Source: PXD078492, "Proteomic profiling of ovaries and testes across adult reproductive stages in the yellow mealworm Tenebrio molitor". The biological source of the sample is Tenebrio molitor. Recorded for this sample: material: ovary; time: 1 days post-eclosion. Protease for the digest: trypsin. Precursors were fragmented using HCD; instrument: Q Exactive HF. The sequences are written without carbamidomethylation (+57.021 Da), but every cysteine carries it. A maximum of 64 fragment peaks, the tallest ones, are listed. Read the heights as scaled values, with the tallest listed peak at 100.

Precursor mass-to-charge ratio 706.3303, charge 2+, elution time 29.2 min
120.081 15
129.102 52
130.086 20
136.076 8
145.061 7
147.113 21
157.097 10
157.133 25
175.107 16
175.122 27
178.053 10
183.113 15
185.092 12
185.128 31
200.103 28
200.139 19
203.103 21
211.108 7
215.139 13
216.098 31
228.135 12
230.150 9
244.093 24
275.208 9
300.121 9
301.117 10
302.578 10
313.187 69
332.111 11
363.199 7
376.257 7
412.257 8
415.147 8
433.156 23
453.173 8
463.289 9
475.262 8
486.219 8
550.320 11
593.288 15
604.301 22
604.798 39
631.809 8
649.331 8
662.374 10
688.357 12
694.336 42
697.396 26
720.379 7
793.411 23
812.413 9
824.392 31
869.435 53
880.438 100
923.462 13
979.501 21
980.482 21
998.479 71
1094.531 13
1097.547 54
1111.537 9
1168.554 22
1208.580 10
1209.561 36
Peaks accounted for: 363.199 -> y3, 593.288 -> y5, 694.336 -> y6, 793.411 -> y7, 880.438 -> y8, 979.501 -> y9, 1094.531 -> y10, 1209.561 -> y11, 203.103 -> b2, 433.156 -> b4, 185.092 -> b2-H2O, 300.121 -> b3-H2O, 415.147 -> b4-H2O, 175.107 -> a2, 332.111 -> internal TDD
Possible sequences:
- TTDDVSVTTESTR	near certain
Theoretical neutral mass: 1410.6474 Da
Intensity explained: 27%
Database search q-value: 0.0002
Source protein: Alpha-glucosidase (GEV33_013334, A0A8J6H7U9)
Protein's organism: Tenebrio molitor
Observed mass: 1410.646 Da